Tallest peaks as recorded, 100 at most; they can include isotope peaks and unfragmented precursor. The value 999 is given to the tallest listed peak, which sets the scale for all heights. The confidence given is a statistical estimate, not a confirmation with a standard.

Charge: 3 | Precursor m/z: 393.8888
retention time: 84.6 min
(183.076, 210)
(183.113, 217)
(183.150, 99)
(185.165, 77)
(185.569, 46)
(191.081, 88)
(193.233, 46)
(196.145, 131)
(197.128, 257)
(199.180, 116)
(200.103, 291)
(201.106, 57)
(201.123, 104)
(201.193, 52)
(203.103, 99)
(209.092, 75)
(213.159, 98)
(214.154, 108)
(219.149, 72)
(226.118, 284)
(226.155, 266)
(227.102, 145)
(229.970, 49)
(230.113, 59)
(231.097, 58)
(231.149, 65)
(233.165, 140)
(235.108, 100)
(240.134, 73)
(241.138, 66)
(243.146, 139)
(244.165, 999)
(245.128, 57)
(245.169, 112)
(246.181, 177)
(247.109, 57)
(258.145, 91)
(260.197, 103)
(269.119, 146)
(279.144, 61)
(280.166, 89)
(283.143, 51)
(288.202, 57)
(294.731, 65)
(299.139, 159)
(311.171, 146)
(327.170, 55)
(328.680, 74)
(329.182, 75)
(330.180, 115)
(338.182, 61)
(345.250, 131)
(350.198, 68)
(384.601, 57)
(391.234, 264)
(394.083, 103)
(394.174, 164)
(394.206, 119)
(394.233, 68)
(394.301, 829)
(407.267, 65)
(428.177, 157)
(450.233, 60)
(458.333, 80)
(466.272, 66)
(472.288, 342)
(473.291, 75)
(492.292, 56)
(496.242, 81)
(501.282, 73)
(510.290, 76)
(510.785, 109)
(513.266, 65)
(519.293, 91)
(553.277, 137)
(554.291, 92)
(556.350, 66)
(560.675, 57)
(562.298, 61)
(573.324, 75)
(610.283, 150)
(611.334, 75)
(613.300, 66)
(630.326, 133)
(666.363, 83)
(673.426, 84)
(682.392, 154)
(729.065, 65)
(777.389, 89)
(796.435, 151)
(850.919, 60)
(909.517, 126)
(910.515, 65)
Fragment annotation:
244.165: y2
391.234: y3
554.291: y4
682.392: y5
796.435: y6
909.517: y7
519.293: y8²⁺
226.155: y2-H2O
243.146: a3
553.277: internal NKYF
245.169: y2 13C
910.515: y7 13C
Possible peptides: {"AAQLNKYFPK": "99%"}
Monoisotopic mass: 1178.6448 Da; Mass error: -0.2 ppm; Backbone bonds with an ion: 7 of 9; Protein's organism: Chlorobaculum tepidum; Precursor neutral mass: 1178.645 Da

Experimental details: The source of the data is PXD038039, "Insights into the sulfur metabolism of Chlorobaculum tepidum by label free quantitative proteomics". The sample was sourced from Chlorobaculum tepidum TLS. Sample details: material: whole cell lysate; time: 40 hours post incubation. Peptides were produced with trypsin as the protease. Ions fragmented via HCD.